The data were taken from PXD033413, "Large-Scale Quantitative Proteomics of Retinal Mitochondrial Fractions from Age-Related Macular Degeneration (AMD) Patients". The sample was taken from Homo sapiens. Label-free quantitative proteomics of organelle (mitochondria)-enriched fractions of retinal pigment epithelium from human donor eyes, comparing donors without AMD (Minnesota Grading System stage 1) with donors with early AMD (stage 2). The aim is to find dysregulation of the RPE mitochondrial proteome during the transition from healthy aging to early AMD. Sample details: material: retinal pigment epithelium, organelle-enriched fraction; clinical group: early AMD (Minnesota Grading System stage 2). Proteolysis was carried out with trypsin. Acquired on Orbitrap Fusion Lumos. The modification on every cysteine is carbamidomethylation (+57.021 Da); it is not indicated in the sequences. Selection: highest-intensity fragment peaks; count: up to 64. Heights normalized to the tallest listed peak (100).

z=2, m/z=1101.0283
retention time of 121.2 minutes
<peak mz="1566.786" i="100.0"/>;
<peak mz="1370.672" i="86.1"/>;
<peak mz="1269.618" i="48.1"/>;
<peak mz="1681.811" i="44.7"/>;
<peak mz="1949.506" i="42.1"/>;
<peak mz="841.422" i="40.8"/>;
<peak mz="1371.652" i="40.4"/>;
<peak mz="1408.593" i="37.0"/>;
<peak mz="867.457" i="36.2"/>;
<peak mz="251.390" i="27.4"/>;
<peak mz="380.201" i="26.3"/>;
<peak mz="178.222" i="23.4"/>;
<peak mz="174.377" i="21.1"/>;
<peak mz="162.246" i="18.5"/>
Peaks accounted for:
- y13, 1566.786
- y11, 1370.672
- y10, 1269.618
- y14, 1681.811
- y6, 841.422
ID: ESFGVDPVTSQNVQYFLDR (90%)
Formula: C98H145N25O33; Theoretical neutral mass: 2200.0437 Da; Error: -0.7 ppm; Share of listed intensity explained: 54%; Backbone bonds with an ion: 5 of 18; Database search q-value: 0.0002; From protein: [Pyruvate dehydrogenase (acetyl-transferring)] kinase isozyme 1, mitochondrial (PDK1, Q15118); Residues the ladder does not order: E1-V5, P7-V8, S10-V13, Q14-R19